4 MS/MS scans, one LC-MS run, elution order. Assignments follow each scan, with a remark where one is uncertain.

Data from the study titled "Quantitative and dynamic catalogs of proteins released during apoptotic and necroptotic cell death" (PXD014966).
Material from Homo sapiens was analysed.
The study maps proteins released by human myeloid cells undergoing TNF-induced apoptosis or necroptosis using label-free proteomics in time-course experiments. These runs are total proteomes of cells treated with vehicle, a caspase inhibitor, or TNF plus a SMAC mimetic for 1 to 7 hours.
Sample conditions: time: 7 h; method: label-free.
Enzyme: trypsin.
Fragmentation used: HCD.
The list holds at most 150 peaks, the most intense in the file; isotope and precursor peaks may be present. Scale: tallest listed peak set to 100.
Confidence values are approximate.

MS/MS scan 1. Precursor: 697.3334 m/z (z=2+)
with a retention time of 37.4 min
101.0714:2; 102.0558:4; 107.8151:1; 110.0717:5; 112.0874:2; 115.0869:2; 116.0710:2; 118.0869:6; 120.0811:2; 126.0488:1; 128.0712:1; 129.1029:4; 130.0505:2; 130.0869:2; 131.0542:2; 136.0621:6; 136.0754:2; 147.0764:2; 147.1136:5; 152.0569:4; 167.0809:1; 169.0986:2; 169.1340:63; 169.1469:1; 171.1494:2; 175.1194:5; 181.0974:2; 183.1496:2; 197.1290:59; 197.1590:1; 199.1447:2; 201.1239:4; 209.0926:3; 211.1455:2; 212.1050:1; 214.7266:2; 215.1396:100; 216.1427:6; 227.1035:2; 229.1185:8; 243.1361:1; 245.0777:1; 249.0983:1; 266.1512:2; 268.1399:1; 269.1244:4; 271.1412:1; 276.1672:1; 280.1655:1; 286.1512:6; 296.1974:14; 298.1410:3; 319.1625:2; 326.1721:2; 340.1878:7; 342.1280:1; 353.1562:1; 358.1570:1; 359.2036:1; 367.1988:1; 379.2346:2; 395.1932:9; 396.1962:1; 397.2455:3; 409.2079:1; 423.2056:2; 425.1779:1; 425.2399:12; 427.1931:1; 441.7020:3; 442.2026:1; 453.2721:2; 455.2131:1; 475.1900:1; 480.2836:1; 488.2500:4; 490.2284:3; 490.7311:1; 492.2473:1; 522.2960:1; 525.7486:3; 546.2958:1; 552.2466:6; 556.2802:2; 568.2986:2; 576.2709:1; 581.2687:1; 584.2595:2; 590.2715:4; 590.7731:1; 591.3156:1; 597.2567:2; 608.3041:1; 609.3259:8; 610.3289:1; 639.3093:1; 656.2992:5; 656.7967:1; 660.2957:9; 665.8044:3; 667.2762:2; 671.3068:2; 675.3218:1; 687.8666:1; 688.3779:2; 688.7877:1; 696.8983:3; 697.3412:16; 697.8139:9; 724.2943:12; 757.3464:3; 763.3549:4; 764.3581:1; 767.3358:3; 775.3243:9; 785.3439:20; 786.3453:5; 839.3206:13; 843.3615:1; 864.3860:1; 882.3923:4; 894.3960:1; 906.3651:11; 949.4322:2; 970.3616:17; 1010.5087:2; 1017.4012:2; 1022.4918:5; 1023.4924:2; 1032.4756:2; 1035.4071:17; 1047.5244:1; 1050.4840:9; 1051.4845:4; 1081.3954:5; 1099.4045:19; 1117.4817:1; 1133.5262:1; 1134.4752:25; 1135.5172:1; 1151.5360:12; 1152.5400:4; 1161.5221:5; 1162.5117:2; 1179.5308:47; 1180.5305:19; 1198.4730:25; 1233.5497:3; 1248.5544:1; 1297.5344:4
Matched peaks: 102.0558 a1 | 112.0874 immonium R-NH3 | 118.0869 y1 | 197.1290 y2-H2O | 215.1396 y2 | 216.1427 y2 13C | 266.1512 internal-PPA | 268.1399 b2-H2O | 269.1244 b2-NH3 | 286.1512 b2 | 298.1410 internal-PAE | 326.1721 y3-H2O | 395.1932 internal-EPPA | 396.1962 internal-EPPA 13C | 441.7020 b8++ | 442.2026 b8++ 13C | 490.2284 b9++ | 490.7311 b9++ 13C | 492.2473 internal-PPAEP | 525.7486 b10++ | 581.2687 b11-H2O++ | 590.2715 b11++ | 590.7731 b11++ 13C | 591.3156 y6-H2O | 597.2567 internal-PGSEEP | 609.3259 y6 | 610.3289 y6 13C | 656.2992 b6 | 757.3464 a7 | 767.3358 b7-H2O | 785.3439 b7 | 786.3453 b7 13C | 864.3860 b8-H2O | 882.3923 b8 | 1022.4918 a10 | 1023.4924 a10 13C | 1032.4756 b10-H2O | 1050.4840 b10 | 1051.4845 b10 13C | 1151.5360 a11 | 1152.5400 a11 13C | 1161.5221 b11-H2O | 1179.5308 b11 | 1180.5305 b11 13C
Best match: ERPGSEEPPAEPV (confident)
Calculated mass: 1392.6521 Da | Share of listed intensity explained: 45% | Bond coverage: 8 of 12 | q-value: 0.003 | Specificity: one end was not made by the enzyme

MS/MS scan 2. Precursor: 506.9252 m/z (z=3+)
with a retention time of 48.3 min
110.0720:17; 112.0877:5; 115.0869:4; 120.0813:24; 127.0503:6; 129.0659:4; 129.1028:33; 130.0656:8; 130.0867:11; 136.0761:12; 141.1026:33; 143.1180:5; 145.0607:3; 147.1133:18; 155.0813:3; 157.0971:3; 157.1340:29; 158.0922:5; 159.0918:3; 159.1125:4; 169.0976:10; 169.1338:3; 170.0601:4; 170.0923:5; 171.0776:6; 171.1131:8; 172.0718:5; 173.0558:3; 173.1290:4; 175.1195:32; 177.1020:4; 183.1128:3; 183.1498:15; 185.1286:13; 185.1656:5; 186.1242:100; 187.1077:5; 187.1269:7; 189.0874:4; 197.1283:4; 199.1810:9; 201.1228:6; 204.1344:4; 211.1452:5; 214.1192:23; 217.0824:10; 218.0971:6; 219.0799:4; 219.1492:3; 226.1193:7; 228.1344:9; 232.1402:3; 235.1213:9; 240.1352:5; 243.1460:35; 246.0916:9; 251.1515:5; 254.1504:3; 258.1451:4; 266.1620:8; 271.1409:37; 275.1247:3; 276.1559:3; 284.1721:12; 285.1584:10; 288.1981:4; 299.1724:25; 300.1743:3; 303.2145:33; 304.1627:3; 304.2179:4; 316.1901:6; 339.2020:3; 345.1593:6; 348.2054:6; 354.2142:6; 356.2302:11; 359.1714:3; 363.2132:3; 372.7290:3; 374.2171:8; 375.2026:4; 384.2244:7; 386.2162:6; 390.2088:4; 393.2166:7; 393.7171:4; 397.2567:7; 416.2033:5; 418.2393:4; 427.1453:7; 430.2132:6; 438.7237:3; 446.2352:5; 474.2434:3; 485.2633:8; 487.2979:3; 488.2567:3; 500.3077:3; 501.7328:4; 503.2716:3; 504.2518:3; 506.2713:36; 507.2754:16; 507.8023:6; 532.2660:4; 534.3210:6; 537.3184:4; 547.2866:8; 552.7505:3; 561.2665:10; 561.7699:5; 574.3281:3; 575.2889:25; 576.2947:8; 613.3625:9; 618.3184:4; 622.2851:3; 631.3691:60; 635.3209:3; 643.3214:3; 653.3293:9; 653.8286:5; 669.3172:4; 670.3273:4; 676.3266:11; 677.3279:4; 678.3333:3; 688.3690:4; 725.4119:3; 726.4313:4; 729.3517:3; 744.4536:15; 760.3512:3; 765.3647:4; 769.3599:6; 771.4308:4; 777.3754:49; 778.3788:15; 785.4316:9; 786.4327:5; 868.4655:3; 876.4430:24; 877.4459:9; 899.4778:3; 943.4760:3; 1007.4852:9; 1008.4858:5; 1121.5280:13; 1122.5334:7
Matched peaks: 112.0877 immonium R-NH3 | 158.0922 y1-NH3 | 175.1195 y1 | 186.1242 a2 | 187.1269 a2 13C | 214.1192 b2 | 285.1584 b3 | 299.1724 internal-AIN | 300.1743 internal-AIN 13C | 303.2145 y2 | 304.2179 y2 13C | 345.1593 internal-NMV | 418.2393 y3 | 430.2132 y7-NH3++ | 438.7237 y7++ | 547.2866 y4 | 552.7505 y9-NH3++ | 561.2665 y9++ | 561.7699 y9++ 13C | 643.3214 b6 | 653.3293 y11++ | 653.8286 y11++ 13C | 676.3266 y5 | 677.3279 y5 13C | 678.3333 y5 13C2 | 760.3512 y6-NH3 | 777.3754 y6 | 778.3788 y6 13C | 876.4430 y7 | 877.4459 y7 13C | 1007.4852 y8 | 1008.4858 y8 13C | 1121.5280 y9 | 1122.5334 y9 13C
Best match: (cam)-GVAINMVTEEDKR (likely)

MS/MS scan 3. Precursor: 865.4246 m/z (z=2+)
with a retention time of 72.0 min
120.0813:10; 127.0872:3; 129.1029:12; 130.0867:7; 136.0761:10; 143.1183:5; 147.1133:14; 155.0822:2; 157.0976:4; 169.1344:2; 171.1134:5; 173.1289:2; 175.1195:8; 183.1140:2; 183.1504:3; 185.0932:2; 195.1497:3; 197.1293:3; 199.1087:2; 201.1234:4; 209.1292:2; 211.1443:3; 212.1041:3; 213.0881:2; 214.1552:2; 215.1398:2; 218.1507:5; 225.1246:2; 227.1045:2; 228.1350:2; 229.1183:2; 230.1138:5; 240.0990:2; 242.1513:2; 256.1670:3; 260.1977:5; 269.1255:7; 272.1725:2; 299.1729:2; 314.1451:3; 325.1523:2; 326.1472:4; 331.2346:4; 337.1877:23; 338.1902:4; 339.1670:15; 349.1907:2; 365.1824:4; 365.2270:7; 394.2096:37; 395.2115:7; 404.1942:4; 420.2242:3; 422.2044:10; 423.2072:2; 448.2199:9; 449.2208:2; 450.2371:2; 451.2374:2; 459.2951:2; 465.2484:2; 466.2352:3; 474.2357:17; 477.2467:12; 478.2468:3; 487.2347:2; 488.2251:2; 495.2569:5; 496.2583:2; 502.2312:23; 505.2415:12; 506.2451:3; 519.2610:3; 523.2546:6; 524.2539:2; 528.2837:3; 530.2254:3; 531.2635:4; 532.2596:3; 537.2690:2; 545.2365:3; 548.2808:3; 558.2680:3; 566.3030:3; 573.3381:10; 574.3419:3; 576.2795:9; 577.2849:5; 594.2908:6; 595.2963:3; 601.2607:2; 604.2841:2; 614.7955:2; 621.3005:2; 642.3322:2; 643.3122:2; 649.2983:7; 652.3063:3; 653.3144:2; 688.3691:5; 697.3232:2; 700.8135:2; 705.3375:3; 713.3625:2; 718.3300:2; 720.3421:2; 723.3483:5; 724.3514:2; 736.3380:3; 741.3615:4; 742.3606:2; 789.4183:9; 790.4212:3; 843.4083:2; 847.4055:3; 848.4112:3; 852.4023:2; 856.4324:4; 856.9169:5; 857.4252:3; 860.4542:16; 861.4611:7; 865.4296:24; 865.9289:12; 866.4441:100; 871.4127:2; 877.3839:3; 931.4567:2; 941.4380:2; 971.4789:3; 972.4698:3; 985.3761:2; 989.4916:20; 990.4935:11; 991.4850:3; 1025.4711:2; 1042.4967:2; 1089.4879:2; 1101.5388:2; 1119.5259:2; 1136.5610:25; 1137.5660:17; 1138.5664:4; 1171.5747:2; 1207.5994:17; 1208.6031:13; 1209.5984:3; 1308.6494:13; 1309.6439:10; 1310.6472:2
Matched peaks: 120.0813 immonium F | 127.0872 a2 | 129.1029 y1-H2O | 130.0867 y1-NH3 | 143.1183 internal-GL-CO | 147.1133 y1 | 155.0822 b2 | 171.1134 internal-GL | 197.1293 internal-LT-H2O | 215.1398 internal-LT | 260.1977 y2 | 314.1451 internal-NQA | 331.2346 y3 | 365.1824 internal-PD(-h2o)GL | 394.2096 a5 | 395.2115 a5 13C | 404.1942 b5-H2O | 422.2044 b5 | 423.2072 b5 13C | 459.2951 y4 | 466.2352 internal-PD(-h2o)GLT | 495.2569 y9++ | 505.2415 b6-H2O | 506.2451 b6-H2O 13C | 523.2546 b6 | 524.2539 b6 13C | 537.2690 internal-PD(-h2o)GLTA | 573.3381 y5 | 574.3419 y5 13C | 576.2795 b7-H2O | 577.2849 b7-H2O 13C | 594.2908 b7 | 595.2963 b7 13C | 688.3691 y6 | 713.3625 a8 | 723.3483 b8-H2O | 724.3514 b8-H2O 13C | 741.3615 b8 | 742.3606 b8 13C | 789.4183 y7 | 790.4212 y7 13C | 852.4023 b9-H2O | 856.4324 p-H2O++ | 856.9169 p-NH3++ | 857.4252 p-NH3++ 13C | 860.4542 y8 | 861.4611 y8 13C | 865.4296 p++ | 865.9289 p++ 13C | 941.4380 b10 | 971.4789 y9-H2O | 972.4698 y9-NH3 | 989.4916 y9 | 990.4935 y9 13C | 1042.4967 b11 | 1119.5259 y10-NH3 | 1136.5610 y10 | 1137.5660 y10 13C | 1138.5664 y10 13C2 | 1207.5994 y11 | 1208.6031 y11 13C | 1209.5984 y11 13C2 | 1308.6494 y12 | 1309.6439 y12 13C | 1310.6472 y12 13C2
Best match: GPD(-h2o)GLTAFEATDNQAIK (probable)
Calculated mass: 1728.8319 Da | Share of listed intensity explained: 52% | Bond coverage: 13 of 16 | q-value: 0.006

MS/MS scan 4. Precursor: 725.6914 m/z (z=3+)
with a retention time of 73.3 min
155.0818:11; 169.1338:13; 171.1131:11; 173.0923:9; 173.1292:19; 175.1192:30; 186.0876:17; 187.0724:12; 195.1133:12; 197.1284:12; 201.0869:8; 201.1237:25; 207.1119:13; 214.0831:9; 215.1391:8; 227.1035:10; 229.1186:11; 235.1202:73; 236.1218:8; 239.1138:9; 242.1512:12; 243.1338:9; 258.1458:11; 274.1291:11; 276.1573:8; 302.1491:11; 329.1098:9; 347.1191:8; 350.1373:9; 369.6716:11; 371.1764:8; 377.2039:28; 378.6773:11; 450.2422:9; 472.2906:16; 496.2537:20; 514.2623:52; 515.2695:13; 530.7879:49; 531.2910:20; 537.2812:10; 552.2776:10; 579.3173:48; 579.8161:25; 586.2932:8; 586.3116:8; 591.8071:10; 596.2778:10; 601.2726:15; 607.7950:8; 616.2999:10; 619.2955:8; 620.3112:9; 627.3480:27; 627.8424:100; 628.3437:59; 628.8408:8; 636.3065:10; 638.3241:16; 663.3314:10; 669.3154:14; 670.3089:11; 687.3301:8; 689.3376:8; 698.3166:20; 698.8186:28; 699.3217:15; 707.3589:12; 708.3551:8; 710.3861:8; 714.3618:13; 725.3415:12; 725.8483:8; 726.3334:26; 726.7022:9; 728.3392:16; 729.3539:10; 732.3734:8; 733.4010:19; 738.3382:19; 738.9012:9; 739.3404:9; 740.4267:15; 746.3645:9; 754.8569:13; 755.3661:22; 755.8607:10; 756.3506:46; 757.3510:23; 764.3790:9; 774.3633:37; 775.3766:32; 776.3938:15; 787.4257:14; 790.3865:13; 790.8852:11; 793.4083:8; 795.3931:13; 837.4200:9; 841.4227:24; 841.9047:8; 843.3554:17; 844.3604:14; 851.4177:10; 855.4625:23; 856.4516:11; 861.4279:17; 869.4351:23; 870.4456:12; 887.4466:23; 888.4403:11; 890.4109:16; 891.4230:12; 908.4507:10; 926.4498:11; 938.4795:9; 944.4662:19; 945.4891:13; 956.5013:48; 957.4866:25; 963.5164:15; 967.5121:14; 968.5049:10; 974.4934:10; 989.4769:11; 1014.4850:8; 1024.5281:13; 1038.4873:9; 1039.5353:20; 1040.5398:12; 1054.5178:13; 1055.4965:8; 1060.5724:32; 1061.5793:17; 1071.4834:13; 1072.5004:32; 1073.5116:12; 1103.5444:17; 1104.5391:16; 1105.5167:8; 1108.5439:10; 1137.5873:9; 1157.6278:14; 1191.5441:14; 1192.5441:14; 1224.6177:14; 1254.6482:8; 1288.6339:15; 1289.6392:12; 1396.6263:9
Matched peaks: 235.1202 b2 | 236.1218 b2 13C | 258.1458 y2-H2O | 274.1291 b3-H2O | 276.1573 y2 | 302.1491 internal-PGF | 377.2039 y3 | 378.6773 b7-H2O++ | 496.2537 y4-H2O | 514.2623 y4 | 515.2695 y4 13C | 552.2776 y9++ | 601.2726 b11-H2O++ | 607.7950 y10-NH3++ | 616.2999 y10++ | 627.3480 y5 | 636.3065 y11-NH3++ | 669.3154 b6-H2O | 687.3301 b6 | 740.4267 y6 | 746.3645 a7 | 756.3506 b7-H2O | 757.3510 b7-H2O 13C | 774.3633 b7 | 795.3931 y14++ | 855.4625 y7 | 869.4351 b8-H2O | 870.4456 b8-H2O 13C | 887.4466 b8 | 926.4498 b9-H2O | 938.4795 y8-H2O | 944.4662 b9 | 956.5013 y8 | 1054.5178 b10-H2O | 1055.4965 b10-NH3 | 1103.5444 y9 | 1104.5391 y9 13C | 1288.6339 y11 | 1289.6392 y11 13C
Best match: HPGFFTSIGQM(ox)TDLIHTEK (confident)
Calculated mass: 2174.0466 Da | Share of listed intensity explained: 31% | Bond coverage: 14 of 18 | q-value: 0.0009 | Specificity: one end was not made by the enzyme